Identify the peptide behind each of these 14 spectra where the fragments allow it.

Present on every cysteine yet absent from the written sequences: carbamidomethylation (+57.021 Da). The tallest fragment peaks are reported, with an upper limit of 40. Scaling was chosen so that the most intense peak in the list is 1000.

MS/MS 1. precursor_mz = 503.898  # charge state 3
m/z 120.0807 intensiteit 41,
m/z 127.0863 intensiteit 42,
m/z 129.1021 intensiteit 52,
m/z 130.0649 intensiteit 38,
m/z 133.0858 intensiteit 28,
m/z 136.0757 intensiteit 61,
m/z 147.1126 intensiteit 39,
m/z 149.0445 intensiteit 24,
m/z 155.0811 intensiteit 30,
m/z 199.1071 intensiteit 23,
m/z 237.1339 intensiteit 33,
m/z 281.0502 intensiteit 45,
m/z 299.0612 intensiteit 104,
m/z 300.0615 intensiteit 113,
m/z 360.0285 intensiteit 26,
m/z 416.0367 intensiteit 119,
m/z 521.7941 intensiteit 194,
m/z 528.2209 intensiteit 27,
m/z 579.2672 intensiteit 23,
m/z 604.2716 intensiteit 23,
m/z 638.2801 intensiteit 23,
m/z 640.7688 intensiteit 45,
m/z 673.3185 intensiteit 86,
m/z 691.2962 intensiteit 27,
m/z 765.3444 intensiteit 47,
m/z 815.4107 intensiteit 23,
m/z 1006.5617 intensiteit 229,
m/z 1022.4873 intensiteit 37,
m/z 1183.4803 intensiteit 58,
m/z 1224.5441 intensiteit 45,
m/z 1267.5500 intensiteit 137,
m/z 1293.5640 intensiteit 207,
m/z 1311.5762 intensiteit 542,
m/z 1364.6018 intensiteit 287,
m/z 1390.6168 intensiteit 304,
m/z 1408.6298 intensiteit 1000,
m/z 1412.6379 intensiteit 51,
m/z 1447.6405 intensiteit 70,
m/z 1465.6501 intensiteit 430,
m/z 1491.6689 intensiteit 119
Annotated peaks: y(1) at 147.1126, y(5) at 673.3185, y(10) at 1224.5441, y(11) at 1311.5762, y(12) at 1408.6298, b(2) at 199.1071, y(1)-18 at 129.1021, y(11)-18 at 1293.5640, y(12)-18 at 1390.6168, imm F at 120.0807, imm Y at 136.0757
ID: TPSSDVLVFDYTK + a calcium ion in place of two protons (+37.947 Da) (site open)
Match confidence: 35%
Measured neutral mass: 1508.672 Da

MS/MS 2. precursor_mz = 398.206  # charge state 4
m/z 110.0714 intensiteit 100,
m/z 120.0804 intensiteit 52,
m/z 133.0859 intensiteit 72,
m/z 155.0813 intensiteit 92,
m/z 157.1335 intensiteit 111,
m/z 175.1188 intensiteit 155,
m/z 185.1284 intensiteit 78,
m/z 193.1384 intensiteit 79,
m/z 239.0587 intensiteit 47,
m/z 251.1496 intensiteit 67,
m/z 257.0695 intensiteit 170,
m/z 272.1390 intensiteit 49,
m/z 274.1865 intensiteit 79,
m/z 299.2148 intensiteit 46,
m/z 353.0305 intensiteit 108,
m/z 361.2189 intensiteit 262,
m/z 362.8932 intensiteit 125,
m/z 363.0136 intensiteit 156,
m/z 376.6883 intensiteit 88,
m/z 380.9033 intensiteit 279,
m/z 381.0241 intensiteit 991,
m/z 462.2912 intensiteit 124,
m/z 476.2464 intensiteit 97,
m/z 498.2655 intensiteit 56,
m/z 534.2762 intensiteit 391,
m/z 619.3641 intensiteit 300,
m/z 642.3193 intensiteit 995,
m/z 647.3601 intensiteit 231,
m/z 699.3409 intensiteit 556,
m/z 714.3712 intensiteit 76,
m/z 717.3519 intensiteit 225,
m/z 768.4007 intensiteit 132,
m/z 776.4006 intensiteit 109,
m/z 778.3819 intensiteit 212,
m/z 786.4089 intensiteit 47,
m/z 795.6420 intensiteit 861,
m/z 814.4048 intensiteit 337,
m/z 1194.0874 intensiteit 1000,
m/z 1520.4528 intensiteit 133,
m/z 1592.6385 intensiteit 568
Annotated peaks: none made
ID: not identified
Measured neutral mass: 1588.795 Da

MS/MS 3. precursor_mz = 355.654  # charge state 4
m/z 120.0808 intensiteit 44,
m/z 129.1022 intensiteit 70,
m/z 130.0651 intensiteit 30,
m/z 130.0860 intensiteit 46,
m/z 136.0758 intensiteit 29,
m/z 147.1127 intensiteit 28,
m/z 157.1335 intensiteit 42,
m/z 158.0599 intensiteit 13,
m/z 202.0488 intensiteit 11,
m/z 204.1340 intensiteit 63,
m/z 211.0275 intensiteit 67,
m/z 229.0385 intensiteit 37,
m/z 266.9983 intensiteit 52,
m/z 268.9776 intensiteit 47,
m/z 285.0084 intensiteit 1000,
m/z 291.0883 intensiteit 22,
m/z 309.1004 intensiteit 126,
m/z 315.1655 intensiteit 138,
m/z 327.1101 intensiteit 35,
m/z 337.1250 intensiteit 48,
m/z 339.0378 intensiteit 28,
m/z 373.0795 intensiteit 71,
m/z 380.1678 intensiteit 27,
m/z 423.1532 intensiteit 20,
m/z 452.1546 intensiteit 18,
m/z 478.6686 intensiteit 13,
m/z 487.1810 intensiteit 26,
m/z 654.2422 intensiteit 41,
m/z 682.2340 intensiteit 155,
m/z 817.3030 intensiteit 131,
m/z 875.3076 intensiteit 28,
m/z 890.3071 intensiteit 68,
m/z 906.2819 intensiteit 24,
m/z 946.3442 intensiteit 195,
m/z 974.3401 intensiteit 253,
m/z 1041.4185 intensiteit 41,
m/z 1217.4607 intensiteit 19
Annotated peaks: y(1) at 147.1127, y(2) at 204.1340, b(6) at 682.2340, b(8) at 974.3401, y(1)-18 at 129.1022, y(1)-17 at 130.0860, y(3)-18 at 315.1655, y(10)-18 at 1217.4607, a(2) at 157.1335, a(6) at 654.2422, a(8) at 946.3442, imm Y at 136.0758
ID: ALEESNYELEGK with a calcium ion in place of two protons (+37.947 Da); the site is not settled
Match confidence: 40%
Measured neutral mass: 1418.587 Da

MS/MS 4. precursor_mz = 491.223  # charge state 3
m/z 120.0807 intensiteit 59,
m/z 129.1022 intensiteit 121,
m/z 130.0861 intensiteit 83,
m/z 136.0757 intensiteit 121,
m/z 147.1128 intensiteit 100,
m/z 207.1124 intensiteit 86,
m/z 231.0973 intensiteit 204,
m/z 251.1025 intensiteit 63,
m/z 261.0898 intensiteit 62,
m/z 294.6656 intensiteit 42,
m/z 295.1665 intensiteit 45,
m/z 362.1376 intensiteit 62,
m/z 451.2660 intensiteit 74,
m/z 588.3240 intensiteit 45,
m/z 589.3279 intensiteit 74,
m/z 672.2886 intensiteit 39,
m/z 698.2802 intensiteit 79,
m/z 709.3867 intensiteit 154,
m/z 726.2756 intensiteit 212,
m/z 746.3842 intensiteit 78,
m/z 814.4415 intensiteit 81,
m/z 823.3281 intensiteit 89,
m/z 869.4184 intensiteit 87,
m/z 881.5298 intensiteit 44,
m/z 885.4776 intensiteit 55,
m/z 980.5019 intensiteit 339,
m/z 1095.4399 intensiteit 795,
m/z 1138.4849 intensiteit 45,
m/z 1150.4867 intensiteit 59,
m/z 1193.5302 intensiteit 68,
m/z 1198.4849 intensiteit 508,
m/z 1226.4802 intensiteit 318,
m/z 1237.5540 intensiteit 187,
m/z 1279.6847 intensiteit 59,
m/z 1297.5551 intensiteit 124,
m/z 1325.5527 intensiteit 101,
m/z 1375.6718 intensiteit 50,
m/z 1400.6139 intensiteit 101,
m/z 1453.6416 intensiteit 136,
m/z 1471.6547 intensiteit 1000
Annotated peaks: y(1) at 147.1128, y(7) at 746.3842, y(12) at 1237.5540, y(13) at 1400.6139, b(7) at 726.2756, b(8) at 823.3281, b(11) at 1095.4399, b(12) at 1226.4802, b(13) at 1325.5527, y(1)-18 at 129.1022, y(1)-17 at 130.0861, a(2) at 207.1124, a(7) at 698.2802, a(12) at 1198.4849, a(13) at 1297.5551, precursor at 1471.6547, imm Y at 136.0757
ID: AYGPGIEPTGNMVK with a calcium ion in place of two protons (+37.947 Da) (unlocalised)
Match confidence: 90%
Protein match: Filamin-A (FLNA, P21333)
Taxon: Homo sapiens
Measured neutral mass: 1470.647 Da

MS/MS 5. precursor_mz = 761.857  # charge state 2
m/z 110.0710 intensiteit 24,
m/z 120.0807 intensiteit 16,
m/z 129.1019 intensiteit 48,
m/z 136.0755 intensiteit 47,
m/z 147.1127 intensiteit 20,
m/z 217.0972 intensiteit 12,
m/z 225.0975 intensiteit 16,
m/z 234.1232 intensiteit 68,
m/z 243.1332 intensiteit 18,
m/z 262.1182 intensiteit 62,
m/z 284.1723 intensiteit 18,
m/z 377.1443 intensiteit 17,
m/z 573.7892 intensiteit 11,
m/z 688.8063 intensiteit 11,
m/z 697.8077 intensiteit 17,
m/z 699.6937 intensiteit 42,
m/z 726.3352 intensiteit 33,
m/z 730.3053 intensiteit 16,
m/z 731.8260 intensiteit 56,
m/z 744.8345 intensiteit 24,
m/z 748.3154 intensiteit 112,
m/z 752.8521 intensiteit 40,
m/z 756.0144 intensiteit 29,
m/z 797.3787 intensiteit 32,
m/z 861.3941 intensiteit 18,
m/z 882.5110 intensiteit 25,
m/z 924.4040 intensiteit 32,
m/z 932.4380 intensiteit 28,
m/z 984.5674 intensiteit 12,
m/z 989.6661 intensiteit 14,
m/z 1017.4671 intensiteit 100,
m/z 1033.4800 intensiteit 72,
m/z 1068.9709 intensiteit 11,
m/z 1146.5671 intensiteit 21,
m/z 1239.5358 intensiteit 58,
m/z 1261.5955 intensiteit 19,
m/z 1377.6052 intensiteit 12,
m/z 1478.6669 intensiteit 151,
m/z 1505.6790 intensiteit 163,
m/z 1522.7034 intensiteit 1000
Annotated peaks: none made
ID: no confident match
Measured neutral mass: 1521.699 Da

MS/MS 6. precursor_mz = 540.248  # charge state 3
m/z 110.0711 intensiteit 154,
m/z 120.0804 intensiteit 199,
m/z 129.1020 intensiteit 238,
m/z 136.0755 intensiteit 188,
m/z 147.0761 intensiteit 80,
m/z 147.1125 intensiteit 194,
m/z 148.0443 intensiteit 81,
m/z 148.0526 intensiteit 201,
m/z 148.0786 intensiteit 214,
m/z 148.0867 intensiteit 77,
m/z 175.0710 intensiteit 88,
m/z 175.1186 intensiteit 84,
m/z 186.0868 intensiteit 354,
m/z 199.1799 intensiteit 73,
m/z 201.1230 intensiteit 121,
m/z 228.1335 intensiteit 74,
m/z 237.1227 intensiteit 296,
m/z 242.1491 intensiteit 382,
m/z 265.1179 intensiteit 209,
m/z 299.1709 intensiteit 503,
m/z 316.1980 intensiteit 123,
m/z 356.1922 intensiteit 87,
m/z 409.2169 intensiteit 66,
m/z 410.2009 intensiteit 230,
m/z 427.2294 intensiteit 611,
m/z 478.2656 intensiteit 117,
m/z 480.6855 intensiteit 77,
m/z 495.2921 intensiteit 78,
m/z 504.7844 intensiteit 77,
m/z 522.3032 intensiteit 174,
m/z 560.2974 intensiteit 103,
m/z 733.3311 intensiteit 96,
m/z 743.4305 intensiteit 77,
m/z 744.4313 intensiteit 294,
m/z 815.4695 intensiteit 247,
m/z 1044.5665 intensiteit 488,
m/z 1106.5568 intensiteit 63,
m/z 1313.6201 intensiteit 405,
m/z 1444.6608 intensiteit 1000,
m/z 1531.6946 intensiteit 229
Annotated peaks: y(1) at 147.1125, y(12) at 1313.6201, y(13) at 1444.6608, y(14) at 1531.6946, b(2) at 175.0710, y(1)-18 at 129.1020, y(2)-17 at 201.1230, a(2) at 147.0761
ID: SSMSVTSLEAELQAK with a calcium ion in place of two protons (+37.947 Da); the site is not settled
Match confidence: 30%
Measured neutral mass: 1617.722 Da

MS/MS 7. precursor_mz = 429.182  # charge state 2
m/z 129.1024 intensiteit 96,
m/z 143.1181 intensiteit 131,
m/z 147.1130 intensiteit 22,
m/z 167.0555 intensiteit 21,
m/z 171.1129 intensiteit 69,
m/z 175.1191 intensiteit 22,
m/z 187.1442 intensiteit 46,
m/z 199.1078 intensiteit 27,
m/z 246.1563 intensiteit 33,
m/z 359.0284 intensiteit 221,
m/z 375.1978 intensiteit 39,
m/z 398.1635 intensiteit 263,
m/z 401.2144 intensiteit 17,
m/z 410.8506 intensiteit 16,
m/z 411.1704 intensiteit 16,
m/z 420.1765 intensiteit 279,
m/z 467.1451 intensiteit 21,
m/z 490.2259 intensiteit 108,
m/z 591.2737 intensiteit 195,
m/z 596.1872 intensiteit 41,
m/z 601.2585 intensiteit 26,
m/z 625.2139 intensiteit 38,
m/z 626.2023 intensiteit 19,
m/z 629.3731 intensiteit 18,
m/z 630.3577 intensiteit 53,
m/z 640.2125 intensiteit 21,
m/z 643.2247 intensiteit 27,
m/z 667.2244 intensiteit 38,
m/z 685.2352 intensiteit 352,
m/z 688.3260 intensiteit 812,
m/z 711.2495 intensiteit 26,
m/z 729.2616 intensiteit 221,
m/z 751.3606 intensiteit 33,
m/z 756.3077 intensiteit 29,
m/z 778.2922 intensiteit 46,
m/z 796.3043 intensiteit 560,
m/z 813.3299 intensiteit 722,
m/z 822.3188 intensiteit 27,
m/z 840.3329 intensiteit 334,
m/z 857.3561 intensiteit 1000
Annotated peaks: y(1) at 147.1130, y(5) at 643.2247, y(6) at 756.3077, b(5) at 640.2125, b(6) at 711.2495, y(1)-18 at 129.1024, y(5)-18 at 625.2139, y(5)-17 at 626.2023, a(2) at 187.1442, precursor-18^2+ at 420.1765, precursor at 857.3561
ID: TLEEEAK and a calcium ion in place of two protons (+37.947 Da), position not fixed by the fragments
Match confidence: 40%
Measured neutral mass: 856.349 Da

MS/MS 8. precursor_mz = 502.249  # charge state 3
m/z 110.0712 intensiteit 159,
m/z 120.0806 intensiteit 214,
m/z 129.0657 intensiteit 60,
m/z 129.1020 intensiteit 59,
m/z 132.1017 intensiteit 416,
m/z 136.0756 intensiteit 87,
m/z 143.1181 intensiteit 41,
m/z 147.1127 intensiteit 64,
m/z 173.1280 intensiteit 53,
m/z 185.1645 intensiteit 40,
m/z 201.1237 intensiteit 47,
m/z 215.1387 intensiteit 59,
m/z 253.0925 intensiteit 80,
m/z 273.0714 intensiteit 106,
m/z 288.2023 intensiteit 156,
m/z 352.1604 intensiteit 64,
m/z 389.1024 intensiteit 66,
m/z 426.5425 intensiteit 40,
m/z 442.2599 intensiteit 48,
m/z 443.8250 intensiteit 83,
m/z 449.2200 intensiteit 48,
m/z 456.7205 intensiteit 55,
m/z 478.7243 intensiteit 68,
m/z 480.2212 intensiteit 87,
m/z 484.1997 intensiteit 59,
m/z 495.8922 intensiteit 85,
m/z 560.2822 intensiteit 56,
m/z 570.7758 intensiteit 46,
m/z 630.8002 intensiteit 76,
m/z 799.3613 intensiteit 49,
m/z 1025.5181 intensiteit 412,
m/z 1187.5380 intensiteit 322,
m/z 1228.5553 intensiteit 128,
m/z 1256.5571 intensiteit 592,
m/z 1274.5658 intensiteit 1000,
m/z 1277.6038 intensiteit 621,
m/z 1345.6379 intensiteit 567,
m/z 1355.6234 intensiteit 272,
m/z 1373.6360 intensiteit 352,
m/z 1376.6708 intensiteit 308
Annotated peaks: y(1) at 132.1017, y(9) at 1025.5181, y(10)^2+ at 570.7758, y(11) at 1277.6038, y(11)^3+ at 426.5425, y(12) at 1376.6708, b(2) at 129.0657, b(5) at 480.2212, b(11) at 1187.5380, b(12) at 1274.5658, b(13) at 1373.6360, b(12)-18 at 1256.5571, b(13)-18 at 1355.6234, a(13) at 1345.6379, int. HD at 253.0925, int. VHD at 352.1604, imm H at 110.0712
ID: GAVHDVKDVLDSVL, carrying a calcium ion in place of two protons (+37.947 Da) at an undetermined site
Match confidence: 90%
Protein match: Dermcidin (DCD, P81605)
Taxon: Homo sapiens
Measured neutral mass: 1503.725 Da

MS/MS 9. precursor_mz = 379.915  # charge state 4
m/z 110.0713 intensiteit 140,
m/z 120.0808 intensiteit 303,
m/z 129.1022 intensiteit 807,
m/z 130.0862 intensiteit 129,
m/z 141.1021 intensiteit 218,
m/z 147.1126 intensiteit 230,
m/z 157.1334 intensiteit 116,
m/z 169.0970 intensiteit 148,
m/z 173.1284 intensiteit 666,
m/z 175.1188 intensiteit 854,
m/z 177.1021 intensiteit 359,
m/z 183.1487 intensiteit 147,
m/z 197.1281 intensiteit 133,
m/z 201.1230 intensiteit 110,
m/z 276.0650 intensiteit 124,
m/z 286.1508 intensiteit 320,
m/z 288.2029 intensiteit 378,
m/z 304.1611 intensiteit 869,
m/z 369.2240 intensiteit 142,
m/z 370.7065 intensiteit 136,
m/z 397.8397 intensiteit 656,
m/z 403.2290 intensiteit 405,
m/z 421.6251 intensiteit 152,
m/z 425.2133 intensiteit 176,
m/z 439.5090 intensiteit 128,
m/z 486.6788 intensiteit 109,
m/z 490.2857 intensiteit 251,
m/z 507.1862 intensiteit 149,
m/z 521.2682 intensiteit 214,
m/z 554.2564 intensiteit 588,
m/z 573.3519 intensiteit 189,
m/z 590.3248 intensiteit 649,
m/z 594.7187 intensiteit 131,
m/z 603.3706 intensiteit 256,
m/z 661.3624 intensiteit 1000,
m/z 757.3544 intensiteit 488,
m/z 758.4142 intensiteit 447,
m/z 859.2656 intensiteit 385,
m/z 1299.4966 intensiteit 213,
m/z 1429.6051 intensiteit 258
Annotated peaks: y(1) at 175.1188, y(2) at 304.1611, y(6) at 859.2656, y(7)^2+ at 486.6788, y(9)^2+ at 594.7187, y(10)^3+ at 439.5090, y(11) at 1429.6051, b(2) at 201.1230, y(2)-18 at 286.1508, y(6)-17^2+ at 421.6251, y(10)-17 at 1299.4966, a(2) at 173.1284
ID: SIKDTICNQDER + a calcium ion in place of two protons (+37.947 Da) (site open)
Match confidence: 90%
Protein match: Coronin-1C (CORO1C, Q9ULV4)
Taxon: Homo sapiens
Measured neutral mass: 1515.631 Da

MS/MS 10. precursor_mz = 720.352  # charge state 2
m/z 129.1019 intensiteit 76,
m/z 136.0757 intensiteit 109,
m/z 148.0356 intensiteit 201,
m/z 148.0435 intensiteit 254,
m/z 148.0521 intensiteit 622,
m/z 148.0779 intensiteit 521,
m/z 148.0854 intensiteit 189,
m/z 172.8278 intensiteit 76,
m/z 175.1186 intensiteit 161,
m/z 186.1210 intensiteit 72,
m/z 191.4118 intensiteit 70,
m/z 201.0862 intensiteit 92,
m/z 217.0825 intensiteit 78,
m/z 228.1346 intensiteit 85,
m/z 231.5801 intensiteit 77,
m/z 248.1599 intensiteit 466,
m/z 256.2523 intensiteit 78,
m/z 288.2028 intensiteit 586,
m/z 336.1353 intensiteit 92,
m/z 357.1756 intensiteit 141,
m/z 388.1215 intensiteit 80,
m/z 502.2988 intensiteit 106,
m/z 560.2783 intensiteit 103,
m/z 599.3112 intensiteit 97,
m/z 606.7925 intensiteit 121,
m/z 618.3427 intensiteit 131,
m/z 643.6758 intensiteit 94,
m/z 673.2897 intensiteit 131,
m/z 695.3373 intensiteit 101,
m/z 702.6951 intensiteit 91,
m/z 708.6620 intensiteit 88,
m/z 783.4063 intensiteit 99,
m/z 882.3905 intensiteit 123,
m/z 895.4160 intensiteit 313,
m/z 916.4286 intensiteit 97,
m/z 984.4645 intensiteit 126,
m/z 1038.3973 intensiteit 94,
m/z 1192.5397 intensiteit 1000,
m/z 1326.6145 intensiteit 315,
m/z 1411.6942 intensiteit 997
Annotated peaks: y(2) at 248.1599, y(6) at 618.3427, y(9) at 984.4645, y(11)^2+ at 606.7925, y(12) at 1326.6145, b(2) at 228.1346, b(3) at 357.1756, b(11) at 1192.5397, y(1)-18 at 129.1019
ID: INEVQTDVGVDTK with a sodium ion in place of a proton (+21.982 Da); the site is not settled
Match confidence: 90%
Protein match: Twinfilin-1 (TWF1, Q12792)
Taxon: Homo sapiens
Measured neutral mass: 1438.689 Da

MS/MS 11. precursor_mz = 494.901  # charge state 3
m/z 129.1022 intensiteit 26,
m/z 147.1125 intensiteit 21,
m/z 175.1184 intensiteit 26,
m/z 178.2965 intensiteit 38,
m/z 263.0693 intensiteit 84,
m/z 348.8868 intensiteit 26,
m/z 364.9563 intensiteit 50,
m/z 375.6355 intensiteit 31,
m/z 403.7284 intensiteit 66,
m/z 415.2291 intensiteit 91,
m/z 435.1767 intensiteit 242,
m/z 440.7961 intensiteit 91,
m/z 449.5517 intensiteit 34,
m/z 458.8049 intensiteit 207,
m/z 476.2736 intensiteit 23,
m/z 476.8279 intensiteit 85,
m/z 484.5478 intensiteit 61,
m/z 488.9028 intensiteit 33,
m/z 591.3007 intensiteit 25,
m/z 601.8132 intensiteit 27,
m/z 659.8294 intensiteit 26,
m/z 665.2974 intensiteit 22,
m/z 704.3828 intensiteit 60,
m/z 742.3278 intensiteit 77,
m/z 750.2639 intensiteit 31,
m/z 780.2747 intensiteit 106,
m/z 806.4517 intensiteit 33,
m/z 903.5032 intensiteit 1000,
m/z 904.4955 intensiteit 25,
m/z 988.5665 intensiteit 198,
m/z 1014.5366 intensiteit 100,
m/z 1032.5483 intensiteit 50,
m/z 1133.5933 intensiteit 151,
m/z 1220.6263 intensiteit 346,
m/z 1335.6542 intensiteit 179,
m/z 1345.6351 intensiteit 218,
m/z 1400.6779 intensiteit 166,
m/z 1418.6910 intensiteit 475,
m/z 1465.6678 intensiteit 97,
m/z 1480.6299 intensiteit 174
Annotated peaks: y(1) at 175.1184, y(6) at 806.4517, y(6)^2+ at 403.7284, y(7) at 903.5032, y(8) at 1032.5483, y(9) at 1133.5933, y(10) at 1220.6263, y(11) at 1335.6542, b(2) at 263.0693, y(8)-18 at 1014.5366, y(10)-18^2+ at 601.8132
ID: M[+15.9949]DSTEPPYSQK[+28.0313]R
Match confidence: 80%
Measured neutral mass: 1481.681 Da

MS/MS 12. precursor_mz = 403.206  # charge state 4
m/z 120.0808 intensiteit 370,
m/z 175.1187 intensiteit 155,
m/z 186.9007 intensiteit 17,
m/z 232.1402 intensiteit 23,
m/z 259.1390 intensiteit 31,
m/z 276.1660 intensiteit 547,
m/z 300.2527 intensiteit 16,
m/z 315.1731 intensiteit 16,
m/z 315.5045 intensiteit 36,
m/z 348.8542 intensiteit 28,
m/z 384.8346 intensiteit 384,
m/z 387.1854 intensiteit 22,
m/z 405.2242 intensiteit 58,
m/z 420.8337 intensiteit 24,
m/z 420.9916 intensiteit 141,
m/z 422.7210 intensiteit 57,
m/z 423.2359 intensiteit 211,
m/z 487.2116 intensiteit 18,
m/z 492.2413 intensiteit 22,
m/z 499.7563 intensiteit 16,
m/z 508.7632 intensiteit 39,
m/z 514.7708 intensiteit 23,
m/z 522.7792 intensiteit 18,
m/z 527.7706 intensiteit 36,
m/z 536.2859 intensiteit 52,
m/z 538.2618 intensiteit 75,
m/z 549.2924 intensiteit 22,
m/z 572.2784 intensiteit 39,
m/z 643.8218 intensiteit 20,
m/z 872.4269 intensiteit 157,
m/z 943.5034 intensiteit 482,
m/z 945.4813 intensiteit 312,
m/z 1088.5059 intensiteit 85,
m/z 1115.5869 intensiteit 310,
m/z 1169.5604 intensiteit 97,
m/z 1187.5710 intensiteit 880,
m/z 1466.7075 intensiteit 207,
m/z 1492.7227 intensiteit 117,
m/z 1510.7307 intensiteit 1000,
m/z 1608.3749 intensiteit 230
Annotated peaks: none made
ID: unknown
Measured neutral mass: 1608.795 Da

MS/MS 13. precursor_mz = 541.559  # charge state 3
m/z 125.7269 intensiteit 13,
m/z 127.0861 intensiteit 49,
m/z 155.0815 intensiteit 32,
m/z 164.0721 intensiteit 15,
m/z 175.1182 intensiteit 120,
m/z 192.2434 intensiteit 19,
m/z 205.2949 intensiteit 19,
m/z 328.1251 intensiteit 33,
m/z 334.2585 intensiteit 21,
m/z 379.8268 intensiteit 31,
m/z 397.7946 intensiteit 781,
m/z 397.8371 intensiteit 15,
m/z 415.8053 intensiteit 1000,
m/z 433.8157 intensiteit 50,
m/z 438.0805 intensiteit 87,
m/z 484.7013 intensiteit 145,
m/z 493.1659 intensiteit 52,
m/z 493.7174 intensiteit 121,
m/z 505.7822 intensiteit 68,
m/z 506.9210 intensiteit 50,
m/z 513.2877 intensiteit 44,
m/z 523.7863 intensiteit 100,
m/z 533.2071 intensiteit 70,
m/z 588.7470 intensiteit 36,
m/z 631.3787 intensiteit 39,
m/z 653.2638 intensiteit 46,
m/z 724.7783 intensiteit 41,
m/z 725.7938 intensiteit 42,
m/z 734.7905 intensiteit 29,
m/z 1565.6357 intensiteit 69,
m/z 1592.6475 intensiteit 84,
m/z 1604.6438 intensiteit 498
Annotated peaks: y(1) at 175.1182, y(13)^2+ at 653.2638, y(14)^2+ at 734.7905, y(15) at 1565.6357, b(2) at 155.0815, b(15)^2+ at 724.7783, y(14)-18^2+ at 725.7938, a(2) at 127.0861
ID: GPYESGSGHSSGLGHR plus a calcium ion in place of two protons (+37.947 Da), site not determined
Match confidence: 40%
Measured neutral mass: 1621.655 Da

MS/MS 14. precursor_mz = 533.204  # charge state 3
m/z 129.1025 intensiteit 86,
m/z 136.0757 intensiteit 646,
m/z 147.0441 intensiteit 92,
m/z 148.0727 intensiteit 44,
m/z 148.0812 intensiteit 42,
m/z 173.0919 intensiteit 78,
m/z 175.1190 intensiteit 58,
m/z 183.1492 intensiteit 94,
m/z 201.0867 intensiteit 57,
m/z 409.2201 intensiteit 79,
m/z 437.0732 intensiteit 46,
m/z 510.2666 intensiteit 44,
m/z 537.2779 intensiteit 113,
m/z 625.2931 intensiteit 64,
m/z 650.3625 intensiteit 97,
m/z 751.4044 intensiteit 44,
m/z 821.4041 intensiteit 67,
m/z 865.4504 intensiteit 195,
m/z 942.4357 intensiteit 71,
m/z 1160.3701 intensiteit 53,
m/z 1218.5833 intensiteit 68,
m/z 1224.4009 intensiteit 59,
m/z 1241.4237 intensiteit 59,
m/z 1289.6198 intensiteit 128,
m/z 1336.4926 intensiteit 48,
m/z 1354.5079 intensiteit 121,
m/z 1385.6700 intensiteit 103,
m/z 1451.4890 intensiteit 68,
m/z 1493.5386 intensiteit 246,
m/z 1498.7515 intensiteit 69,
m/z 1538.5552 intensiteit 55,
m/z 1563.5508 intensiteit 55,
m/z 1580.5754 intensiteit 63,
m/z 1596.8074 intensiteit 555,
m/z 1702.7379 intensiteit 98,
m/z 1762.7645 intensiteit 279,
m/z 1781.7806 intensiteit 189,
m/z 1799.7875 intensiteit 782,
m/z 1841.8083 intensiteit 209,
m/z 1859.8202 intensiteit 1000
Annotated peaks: y(9) at 1241.4237, y(10) at 1354.5079, b(9) at 1160.3701, b(11) at 1451.4890, y(1)-18 at 129.1025, y(9)-17 at 1224.4009, y(10)-18 at 1336.4926, imm Y at 136.0757
ID: NEIDNYEEDYQK with a calcium ion in place of two protons (+37.947 Da) (unlocalised)
Match confidence: 40%
Measured neutral mass: 1596.590 Da

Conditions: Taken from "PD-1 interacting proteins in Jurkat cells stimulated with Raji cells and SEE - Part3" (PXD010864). Source species: Homo sapiens. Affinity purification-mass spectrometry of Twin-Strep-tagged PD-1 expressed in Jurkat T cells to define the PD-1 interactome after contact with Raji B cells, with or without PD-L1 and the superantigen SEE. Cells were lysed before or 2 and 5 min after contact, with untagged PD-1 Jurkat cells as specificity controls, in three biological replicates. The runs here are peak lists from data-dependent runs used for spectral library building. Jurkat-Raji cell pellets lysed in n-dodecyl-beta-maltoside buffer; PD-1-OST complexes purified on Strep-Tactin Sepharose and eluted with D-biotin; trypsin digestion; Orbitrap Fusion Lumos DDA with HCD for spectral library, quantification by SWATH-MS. Peptides were generated by digestion with trypsin. The data come from Orbitrap Fusion Lumos. Note that fragments of known charge are reported as if singly charged.